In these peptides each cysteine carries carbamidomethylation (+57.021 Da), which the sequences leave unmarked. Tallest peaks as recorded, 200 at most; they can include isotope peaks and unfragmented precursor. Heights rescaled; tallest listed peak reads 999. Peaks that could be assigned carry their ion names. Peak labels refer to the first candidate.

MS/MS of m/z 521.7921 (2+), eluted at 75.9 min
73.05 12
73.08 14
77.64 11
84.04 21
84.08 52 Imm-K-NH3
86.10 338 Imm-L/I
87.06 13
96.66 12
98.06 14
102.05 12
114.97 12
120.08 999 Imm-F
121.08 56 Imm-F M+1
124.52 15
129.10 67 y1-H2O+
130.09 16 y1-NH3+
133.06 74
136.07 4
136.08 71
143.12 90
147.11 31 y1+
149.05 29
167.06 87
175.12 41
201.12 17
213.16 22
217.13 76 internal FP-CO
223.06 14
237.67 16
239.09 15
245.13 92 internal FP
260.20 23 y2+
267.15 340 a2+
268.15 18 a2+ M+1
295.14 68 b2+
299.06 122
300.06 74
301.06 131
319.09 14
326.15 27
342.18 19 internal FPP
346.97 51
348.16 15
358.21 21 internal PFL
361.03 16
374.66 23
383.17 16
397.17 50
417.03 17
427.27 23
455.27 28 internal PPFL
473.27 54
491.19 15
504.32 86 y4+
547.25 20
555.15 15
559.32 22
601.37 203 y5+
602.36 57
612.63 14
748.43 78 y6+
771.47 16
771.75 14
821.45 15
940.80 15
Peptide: FFFPPFLK [0.99]
Formula: C58H75N9O9 | Precursor error: +0.8 ppm | Matched intensity: 64% | Bond coverage: 5 of 7 | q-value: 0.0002 | Protein match: Uncharacterized protein (PTTT1_LOCUS26037, A0A8J9S7K0) | Taxon: Phaeodactylum tricornutum | Precursor neutral mass: 1041.570 Da | Order not shown by the fragments: P5-F6

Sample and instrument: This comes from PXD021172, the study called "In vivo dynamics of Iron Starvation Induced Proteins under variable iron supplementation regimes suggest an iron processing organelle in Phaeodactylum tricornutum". The sample was taken from Phaeodactylum tricornutum. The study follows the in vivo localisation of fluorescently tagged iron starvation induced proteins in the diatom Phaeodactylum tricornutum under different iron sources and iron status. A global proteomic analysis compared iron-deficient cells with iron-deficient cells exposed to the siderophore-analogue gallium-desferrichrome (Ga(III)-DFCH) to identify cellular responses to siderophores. The sample: material: cells. Proteins were cut into peptides with trypsin. Instrument | Q Exactive Plus.